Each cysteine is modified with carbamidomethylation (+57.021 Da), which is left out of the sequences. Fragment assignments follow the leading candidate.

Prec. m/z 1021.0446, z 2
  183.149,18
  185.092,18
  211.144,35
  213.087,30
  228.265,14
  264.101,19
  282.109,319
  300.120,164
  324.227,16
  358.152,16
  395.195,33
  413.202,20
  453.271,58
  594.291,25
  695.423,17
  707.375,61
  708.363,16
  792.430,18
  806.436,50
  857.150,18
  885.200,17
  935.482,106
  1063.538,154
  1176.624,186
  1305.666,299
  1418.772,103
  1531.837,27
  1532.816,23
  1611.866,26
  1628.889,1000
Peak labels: 594.291 [y(6)] | 707.375 [y(7) +L] | 806.436 [y(8) +V] | 935.482 [y(9) +E] | 1063.538 [y(10) +Q] | 1176.624 [y(11) +L] | 1305.666 [y(12) +E] | 1531.837 [y(14) +LL] | 1628.889 [y(15) +P] | 213.087 [b(2) +DP] | 300.120 [b(3) +S] | 413.202 [b(4) +L] | 1611.866 [y(15)-NH3] | 282.109 [b(3)-H2O] | 395.195 [b(4)-H2O] | 185.092 [a(2)] | 183.149 [internal-LP-CO] | 211.144 [internal-LP] | 324.227 [internal-LPL] | 453.271 [internal-PLLE]
Putative peptide: DPSLPLLELQEVLSSTSGR
Chance of being right: 99%
Mods: none
Molecular formula: C88H149N23O32
Calculated mass: 2040.0739 Da
Mass error: +0.4 ppm
Intensity explained: 91%
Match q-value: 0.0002
Observed mass: 2040.075 Da
Order not fixed by the main ion series: D1-P2, S14-R19

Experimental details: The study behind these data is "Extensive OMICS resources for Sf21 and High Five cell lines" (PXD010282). The study's record names Spodoptera frugiperda and Trichoplusia ni. The sample: strain: High Five; material: cells; extract: tryptic peptides, high pH reversed-phase prefractionated; method: MaxQuant Andromeda peak list, HCD FTMS. The peptides come from proteins digested with trypsin. Note that fragments of known charge are reported as if singly charged.